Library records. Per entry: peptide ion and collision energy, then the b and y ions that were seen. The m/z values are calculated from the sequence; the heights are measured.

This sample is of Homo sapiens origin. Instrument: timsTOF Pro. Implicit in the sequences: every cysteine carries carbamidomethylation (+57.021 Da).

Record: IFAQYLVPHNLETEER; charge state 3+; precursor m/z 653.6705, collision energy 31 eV
814.41 [100] y13++ | 562.77 [92] y9++
668.85 [62] y11++ | 592.32 [51] b10++
1183.63 [48] b10 | 663.29 [47] y5
460.26 [44] b4 | 923.46 [44] y15++
849.93 [43] y14++ | 623.32 [42] b5
612.30 [41] y10++ | 514.24 [39] y8++
1223.60 [37] y10 | 890.42 [35] y7
1124.53 [30] y9 | 776.38 [11] y6
1027.48 [11] y8

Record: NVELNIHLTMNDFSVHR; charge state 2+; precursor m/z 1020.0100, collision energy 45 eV
683.37 [100] b6 | 820.43 [85] b7
1356.65 [82] y11 | 933.52 [75] b8
874.42 [71] y7 | 312.18 [60] y2
645.35 [60] y5 | 1219.59 [55] y10
1696.86 [51] y14 | 1165.60 [42] b10
570.29 [41] b5 | 1034.56 [33] b9
1469.73 [25] y12

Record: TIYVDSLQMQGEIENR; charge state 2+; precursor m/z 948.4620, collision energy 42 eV
679.33 [100] b6 | 717.35 [99] y6
976.45 [98] y8 | 1179.57 [90] b10
1051.51 [85] b9 | 1419.65 [83] y12
531.29 [75] y4 | 845.41 [75] y7
792.41 [74] b7 | 1304.63 [74] y11
418.20 [73] y3 | 592.30 [63] b5
378.20 [56] b3 | 1104.51 [52] y9
660.33 [49] y5

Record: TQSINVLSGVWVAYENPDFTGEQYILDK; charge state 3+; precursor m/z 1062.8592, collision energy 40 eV
770.37 [100] y13++ | 1001.48 [89] y17++
430.23 [80] b4 | 643.34 [78] b6
1272.62 [70] y22++ | 713.35 [69] y12++
1216.08 [68] y21++ | 756.43 [54] b7
843.46 [53] b8 | 488.31 [53] y4
965.49 [41] y8 | 999.55 [39] b10
916.42 [32] y15++ | 1185.63 [32] b11
1066.54 [29] y9 | 1668.78 [27] y14
834.89 [23] y14++ | 1539.73 [22] y13
1284.69 [19] b12 | 1094.52 [17] y18++
1328.64 [11] y11 | 1425.69 [6] y12

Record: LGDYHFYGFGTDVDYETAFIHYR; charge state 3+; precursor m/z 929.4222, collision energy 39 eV
806.43 [100] y6 | 707.34 [93] y11++
764.86 [80] y12++ | 917.43 [80] y15++
1101.00 [80] y18++ | 687.29 [79] b12++
579.26 [74] b10++ | 588.33 [73] y4
907.48 [71] y7 | 403.72 [70] y6++
629.78 [69] b11++ | 338.18 [66] y2
1225.04 [62] b21++ | 1099.97 [59] b19++
733.33 [58] b6 | 454.24 [58] y7++
1036.52 [58] y8 | 600.30 [56] y9++
896.39 [53] b7 | 945.94 [50] y16++
735.39 [49] y5 | 953.42 [46] b8
1100.48 [46] b9 | 1258.55 [46] b11
475.24 [45] y3 | 657.81 [45] y10++
1472.65 [45] b13 | 815.38 [44] y13++
449.20 [43] b4 | 1027.47 [43] y17++
794.34 [42] b14++ | 1157.51 [42] b10
1413.68 [33] y11 | 586.26 [33] b5
1199.58 [30] y9 | 1373.58 [29] b12
1314.61 [15] y10 | 940.39 [6] b16++

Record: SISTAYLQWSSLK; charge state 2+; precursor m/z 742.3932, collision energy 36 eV
620.34 [100] y5 | 748.40 [88] y6
347.23 [87] y3 | 623.30 [81] b6
1024.55 [77] y8 | 460.24 [67] b5
1095.58 [62] y9 | 288.16 [60] b3
260.20 [54] y2 | 434.26 [51] y4
389.20 [46] b4 | 1283.66 [42] y11
1196.63 [37] y10 | 861.48 [34] y7
736.39 [22] b7

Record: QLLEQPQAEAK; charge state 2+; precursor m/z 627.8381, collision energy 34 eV
643.34 [100] y6 | 1126.61 [30] y10
1013.53 [30] y9 | 900.44 [19] y8
771.40 [13] y7

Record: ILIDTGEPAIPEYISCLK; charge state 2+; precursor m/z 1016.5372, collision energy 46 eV
1009.50 [100] y8 | 742.40 [89] b7
1290.68 [89] y11 | 455.29 [65] b4
1023.57 [61] b10 | 910.49 [33] b9
507.26 [32] y4 | 556.33 [31] b5
783.41 [25] y6 | 227.18 [24] b2
620.34 [20] y5 | 1193.62 [18] y10
1122.59 [17] y9 | 1476.74 [17] y13
613.36 [16] b6 | 1249.67 [15] b12
1692.81 [14] y15 | 839.45 [12] b8
1419.72 [12] y12 | 1577.79 [10] y14

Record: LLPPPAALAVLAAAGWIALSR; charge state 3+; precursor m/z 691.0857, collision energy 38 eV
1015.57 [100] y10 | 923.04 [76] y19++
802.46 [68] y7 | 873.49 [46] y8
944.53 [41] y9 | 745.44 [39] y6

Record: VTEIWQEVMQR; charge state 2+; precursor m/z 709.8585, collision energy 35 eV
434.22 [100] y3 | 790.39 [96] y6
443.25 [73] b4 | 629.33 [72] b5
1218.59 [64] y9 | 662.33 [58] y5
976.47 [56] y7 | 533.29 [54] y4
330.17 [50] b3 | 303.18 [47] y2
1089.55 [46] y8 | 886.43 [31] b7
757.39 [27] b6 | 1319.64 [22] y10

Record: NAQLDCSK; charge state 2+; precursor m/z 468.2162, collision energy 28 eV
314.15 [100] b3 | 509.20 [99] y4
622.29 [95] y5 | 750.35 [94] y6
394.18 [56] y3 | 821.38 [49] y7

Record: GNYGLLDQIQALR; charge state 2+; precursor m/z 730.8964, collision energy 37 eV
600.38 [100] y5 | 487.30 [92] y4
956.55 [90] y8 | 618.32 [89] b6
843.47 [47] y7 | 1126.66 [29] y10

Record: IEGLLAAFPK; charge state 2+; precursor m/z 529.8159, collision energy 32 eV
300.16 [100] b3 | 646.39 [84] y6
462.27 [83] y4 | 533.31 [75] y5
945.54 [68] y9 | 244.17 [66] y2
413.24 [66] b4 | 391.23 [60] y3
759.48 [60] y7 | 816.50 [36] y8